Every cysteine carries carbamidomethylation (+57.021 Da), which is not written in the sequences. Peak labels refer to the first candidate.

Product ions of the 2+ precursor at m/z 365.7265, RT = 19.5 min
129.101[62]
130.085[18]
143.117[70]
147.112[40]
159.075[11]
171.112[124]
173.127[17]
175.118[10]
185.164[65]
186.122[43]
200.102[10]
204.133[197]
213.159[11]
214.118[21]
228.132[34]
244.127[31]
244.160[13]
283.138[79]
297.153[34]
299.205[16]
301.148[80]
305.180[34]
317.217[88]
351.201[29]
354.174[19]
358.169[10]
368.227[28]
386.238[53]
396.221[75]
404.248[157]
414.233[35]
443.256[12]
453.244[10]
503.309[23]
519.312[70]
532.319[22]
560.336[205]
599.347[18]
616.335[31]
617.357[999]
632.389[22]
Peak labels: 147.112 [y1], 204.133 [y2], 317.217 [y3], 404.248 [y4], 560.336 [y6], 617.357 [y7], 171.112 [b2], 228.132 [b3], 414.233 [b5], 129.101 [y1-H2O], 130.085 [y1-NH3], 186.122 [y2-H2O], 299.205 [y3-H2O], 386.238 [y4-H2O], 599.347 [y7-H2O], 396.221 [b5-H2O], 143.117 [a2], 214.118 [internal GGV], 244.127 [internal GVS], 301.148 [internal GGVS]
Top hit: IGGVSIGK
P(correct): 0.99
Mods: none; Molecular formula: C32H59N9O10; Theoretical neutral mass: 729.4385 Da; Mass error: -0.1 ppm; Matched intensity: 81%; Bonds covered: 7 of 7; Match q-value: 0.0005; Precursor neutral mass: 729.438 Da; Residues the ladder does not order: none

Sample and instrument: For digestion, trypsin was used. The instrument in this experiment was Orbitrap Exploris 480; ions were fragmented by HCD.